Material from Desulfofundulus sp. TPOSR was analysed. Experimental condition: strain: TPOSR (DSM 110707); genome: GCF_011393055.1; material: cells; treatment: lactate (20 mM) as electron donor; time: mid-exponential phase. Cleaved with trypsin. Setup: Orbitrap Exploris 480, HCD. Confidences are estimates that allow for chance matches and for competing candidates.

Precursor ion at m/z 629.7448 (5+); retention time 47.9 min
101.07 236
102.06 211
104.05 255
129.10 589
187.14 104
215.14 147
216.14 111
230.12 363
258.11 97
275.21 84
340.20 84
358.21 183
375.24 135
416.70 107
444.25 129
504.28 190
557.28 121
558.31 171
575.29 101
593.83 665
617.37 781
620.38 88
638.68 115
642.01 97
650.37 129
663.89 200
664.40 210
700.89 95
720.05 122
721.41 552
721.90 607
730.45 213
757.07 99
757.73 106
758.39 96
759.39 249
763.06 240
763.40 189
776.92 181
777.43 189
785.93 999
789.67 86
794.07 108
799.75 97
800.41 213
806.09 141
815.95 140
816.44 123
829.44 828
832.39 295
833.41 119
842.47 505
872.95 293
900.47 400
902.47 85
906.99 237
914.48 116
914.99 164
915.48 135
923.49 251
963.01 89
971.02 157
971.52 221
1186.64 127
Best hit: KLDFLIQEMNREINTIASKAPDLEISR
Confidence: 0.99
Alternative assignments: none
Molecular formula: C137H230N38O44S
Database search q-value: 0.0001
Neutral mass: 3143.688 Da
Residues the ladder does not order: K1-F4, M9-E12, S18-K19, P21-E24, I25-R27
Peaks accounted for:
imm Q 101.07
imm E 102.06
imm M 104.05
internal TI-CO 187.14
internal TI 215.14
internal SK 216.14
internal QE-CO 230.12
internal QE 258.11
y3-NH3 358.21
y3 375.24
b4 504.28
y10++ 558.31
y11++ 593.83
b5 617.37
y12++ 650.37
y13++ 700.89
y19+++ 720.05
b6 730.45
b12++ 759.39
y20+++ 763.06
b13++ 815.95
y7 829.44
b14++ 872.95
y8 900.47
b15-H2O++ 914.48
b15++ 923.49
b16-H2O++ 971.02
b16-NH3++ 971.52
y11 1186.64